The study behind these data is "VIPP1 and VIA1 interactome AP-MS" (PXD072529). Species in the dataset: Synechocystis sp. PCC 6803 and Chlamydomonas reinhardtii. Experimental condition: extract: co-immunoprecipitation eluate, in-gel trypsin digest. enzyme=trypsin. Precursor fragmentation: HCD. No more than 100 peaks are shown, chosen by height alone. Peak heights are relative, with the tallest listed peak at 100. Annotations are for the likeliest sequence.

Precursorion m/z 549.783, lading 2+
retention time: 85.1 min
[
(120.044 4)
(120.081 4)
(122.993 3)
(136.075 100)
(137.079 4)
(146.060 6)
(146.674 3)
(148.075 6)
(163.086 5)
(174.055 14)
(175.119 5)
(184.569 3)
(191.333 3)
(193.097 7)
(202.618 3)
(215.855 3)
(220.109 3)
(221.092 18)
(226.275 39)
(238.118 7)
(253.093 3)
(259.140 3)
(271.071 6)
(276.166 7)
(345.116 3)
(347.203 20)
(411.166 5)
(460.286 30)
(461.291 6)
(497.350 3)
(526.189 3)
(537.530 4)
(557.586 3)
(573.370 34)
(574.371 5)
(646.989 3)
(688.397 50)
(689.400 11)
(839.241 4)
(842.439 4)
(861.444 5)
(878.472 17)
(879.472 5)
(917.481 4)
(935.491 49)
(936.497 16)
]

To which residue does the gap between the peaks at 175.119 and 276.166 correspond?
The observed gap, 101.047, agrees with the residue mass of threonine (T), 101.048.

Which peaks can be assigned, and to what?
175.119 [y1] | 276.166 [y2] | 347.203 [y3] | 460.286 [y4] | 573.370 [y5] | 688.397 [y6] | 878.472 [y7] | 935.491 [y8] | 221.092 [b2] | 411.166 [b3] | 526.189 [b4] | 259.140 [y2-NH3] | 861.444 [y7-NH3] | 917.481 [y8-H2O] | 193.097 [a2] | 136.075 [Imm-Y] | 137.079 [Imm-Y+i] | 461.291 [y4+i] | 574.371 [y5+i] | 689.400 [y6+i] | 879.472 [y7+i] | 936.497 [y8+i]

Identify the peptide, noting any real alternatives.
YGW(kyn)DLLATR
ID confidence: fairly high, 90%
Close rivals: none close

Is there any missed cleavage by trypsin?
No site was missed.